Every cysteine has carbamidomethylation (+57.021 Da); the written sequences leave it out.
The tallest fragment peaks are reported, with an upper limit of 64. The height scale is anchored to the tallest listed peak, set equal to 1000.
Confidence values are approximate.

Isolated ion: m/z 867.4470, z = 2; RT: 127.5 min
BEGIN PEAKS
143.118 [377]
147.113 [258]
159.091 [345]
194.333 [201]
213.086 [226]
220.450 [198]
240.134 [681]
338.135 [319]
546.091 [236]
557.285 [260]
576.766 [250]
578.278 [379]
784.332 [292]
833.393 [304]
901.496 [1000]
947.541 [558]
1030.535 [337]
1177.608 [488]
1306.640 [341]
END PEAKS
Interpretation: AVEKEFEPLLNWMK
Estimated probability: 0.90
Next best: none close
Chemical formula: C81H124N18O22S; Calculated mass: 1732.8858 Da; Explained intensity: 58%; Bonds covered: 6 of 13; From protein: Endoplasmin (HSP90B1, P14625); Protein positions: 610-623; Protein's organism: Homo sapiens; Neutral mass: 1732.879 Da; Peptide ends: one end was not made by the enzyme
Fragment annotation:
BEGIN PEAKS
143.118 [377] "a2"
147.113 [258] "y1"
159.091 [345] "Imm-W"
194.333 [201] "n/a"
213.086 [226] "n/a"
220.450 [198] "n/a"
240.134 [681] "n/a"
338.135 [319] "n/a"
546.091 [236] "n/a"
557.285 [260] "b5"
576.766 [250] "n/a"
578.278 [379] "y4"
784.332 [292] "n/a"
833.393 [304] "b7"
901.496 [1000] "y7"
947.541 [558] "n/a"
1030.535 [337] "y8"
1177.608 [488] "y9"
1306.640 [341] "y10"
END PEAKS

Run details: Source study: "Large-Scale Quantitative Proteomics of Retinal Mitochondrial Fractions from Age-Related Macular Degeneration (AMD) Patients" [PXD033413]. The sample under study is from Homo sapiens. Experimental condition: material: retinal pigment epithelium, organelle-enriched fraction; clinical group: early AMD (Minnesota Grading System stage 2). Protease for the digest: trypsin. The instrument was Orbitrap Fusion Lumos.